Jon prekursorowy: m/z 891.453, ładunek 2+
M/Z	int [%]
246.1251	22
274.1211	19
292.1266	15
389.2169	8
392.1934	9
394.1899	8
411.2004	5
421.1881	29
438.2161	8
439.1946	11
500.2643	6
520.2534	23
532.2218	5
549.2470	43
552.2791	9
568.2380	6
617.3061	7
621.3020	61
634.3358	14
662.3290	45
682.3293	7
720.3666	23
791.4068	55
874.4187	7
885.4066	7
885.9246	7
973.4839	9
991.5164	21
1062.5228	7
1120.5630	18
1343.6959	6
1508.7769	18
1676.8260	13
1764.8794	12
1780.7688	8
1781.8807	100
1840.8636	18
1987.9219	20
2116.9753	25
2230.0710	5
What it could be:
* C(cam)LFQLETVAVTQMNK - confident, 99%
Modified residues: carbamidomethylation on C1
Explained intensity: 75%
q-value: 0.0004
Protein match: Actin-like protein 8 (ACTL8, Q9H568)
Precursor neutral mass: 1780.891 Da
Identified fragments: a2 246.1251; b2 274.1211; LFQ internal 389.2169; y3 392.1934; b3 421.1881; y4 520.2534; b4-NH3 532.2218; b4 549.2470; y10-NH3^2 552.2791; y5 621.3020; a5 634.3358; b5 662.3290; y6 720.3666; y7 791.4068; b7-H2O 874.4187; b8-H2O 973.4839; y9 991.5164; b9 1062.5228; y10 1120.5630; y12-H2O 1343.6959; y13 1508.7769; p 1781.8807

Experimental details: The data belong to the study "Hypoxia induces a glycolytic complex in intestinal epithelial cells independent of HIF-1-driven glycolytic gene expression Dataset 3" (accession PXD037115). The sample material stems from Homo sapiens. Conditions of this sample: strain: Caco-2; material: cells. Proteolysis: trypsin. The measurements were made on Q Exactive. Where isotope peaks gave a fragment's charge, it was converted to its singly charged m/z.